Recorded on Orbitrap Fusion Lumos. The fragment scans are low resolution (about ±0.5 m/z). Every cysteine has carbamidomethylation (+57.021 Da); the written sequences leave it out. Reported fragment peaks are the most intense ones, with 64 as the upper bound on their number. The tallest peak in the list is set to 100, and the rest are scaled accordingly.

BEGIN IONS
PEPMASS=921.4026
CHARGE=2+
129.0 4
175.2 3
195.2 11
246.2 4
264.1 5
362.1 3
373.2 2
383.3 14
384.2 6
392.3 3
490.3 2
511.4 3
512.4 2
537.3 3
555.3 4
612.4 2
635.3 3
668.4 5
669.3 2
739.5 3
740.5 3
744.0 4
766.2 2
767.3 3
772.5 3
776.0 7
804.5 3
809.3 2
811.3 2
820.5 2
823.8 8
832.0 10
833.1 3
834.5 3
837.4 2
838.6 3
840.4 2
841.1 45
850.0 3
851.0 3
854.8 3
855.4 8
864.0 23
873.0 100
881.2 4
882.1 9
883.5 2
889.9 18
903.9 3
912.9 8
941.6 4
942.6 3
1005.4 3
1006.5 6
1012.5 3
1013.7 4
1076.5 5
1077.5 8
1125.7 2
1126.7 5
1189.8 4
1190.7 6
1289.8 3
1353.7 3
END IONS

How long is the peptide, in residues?
Its length is 16 residues.

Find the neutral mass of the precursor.
Applying (m/z − 1.00728) × 2 yields 1840.791 Da.

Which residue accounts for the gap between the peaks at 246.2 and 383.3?
The residue matching the gap of 137.1 is histidine (H), residue mass 137.1.

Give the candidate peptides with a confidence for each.
HGS[+79.9663]KYLATASTM[+15.9949]DHAR
Chance of being right: 99%

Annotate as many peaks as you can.
175.2  y1
246.2  y2
383.3  y3
1005.4  y9
1076.5  y10
195.2  b2
362.1  b3
490.3  b4
766.2  b6
837.4  b7
264.1  b3-H3PO4
392.3  b4-H3PO4
555.3  b5-H3PO4
635.3  b5-H2O
668.4  b6-H3PO4
739.5  b7-H3PO4
820.5  b7-NH3
840.4  b8-H3PO4
669.3  b6-H3PO4 13C

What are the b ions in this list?
b2, b3, b4, b6 and b7.

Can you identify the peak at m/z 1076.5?
The peak at m/z 1076.5 belongs to y10, i.e. the last 10 residues (ATASTMDHAR), charge 1+.